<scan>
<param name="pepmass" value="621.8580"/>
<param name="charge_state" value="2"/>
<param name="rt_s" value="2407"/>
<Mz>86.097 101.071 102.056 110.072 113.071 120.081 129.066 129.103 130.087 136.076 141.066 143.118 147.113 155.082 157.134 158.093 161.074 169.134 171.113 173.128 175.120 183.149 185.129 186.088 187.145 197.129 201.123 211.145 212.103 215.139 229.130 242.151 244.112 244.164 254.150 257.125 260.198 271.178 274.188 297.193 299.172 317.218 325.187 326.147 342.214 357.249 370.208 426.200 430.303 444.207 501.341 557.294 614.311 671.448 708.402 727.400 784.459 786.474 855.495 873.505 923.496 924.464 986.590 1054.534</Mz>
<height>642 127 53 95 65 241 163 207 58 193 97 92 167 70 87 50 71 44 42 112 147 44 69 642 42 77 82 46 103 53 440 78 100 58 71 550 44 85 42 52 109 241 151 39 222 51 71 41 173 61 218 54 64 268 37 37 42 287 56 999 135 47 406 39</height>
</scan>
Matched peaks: [(147.113, "y1 +K"), (260.198, "y2 +L"), (317.218, "y3 +G"), (430.303, "y4 +L"), (501.341, "y5 +A"), (671.448, "y7 +GI"), (786.474, "y8 +D"), (873.505, "y9 +S"), (986.590, "y10 +L"), (129.066, "b2 +AG"), (186.088, "b3 +G"), (257.125, "b4 +A"), (370.208, "b5 +L"), (129.103, "y1-H2O"), (130.087, "y1-NH3"), (855.495, "y9-H2O"), (101.071, "a2"), (158.093, "a3"), (229.130, "a4"), (342.214, "a5"), (143.118, "int. GI-CO"), (157.134, "int. AL-CO"), (171.113, "int. GI"), (173.128, "int. LS-CO"), (185.129, "int. AL"), (201.123, "int. LS"), (242.151, "int. GAL"), (299.172, "int. GGAL"), (86.097, "imm. L/I")]
Proposed sequence: AGGALSDGIALGLK
How sure: 0.99
Alternative assignments: none
Formula: C54H95N15O18
Calculated mass: 1241.6980 Da
Mass error: +2.8 ppm
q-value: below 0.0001

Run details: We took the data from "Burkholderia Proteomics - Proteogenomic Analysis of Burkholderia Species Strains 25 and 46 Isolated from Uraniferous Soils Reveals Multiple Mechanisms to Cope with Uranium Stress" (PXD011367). Species: Burkholderia sp. H5.7(2011). Experimental condition: strain: SRS-46; genome: SAMN08567954; material: cells; treatment: untreated (no uranium); dose: 0 µM uranium; time: 1 day; medium: 4 M medium with 0.04% yeast extract. The sample was digested using trypsin. Instrument of acquisition: Q Exactive.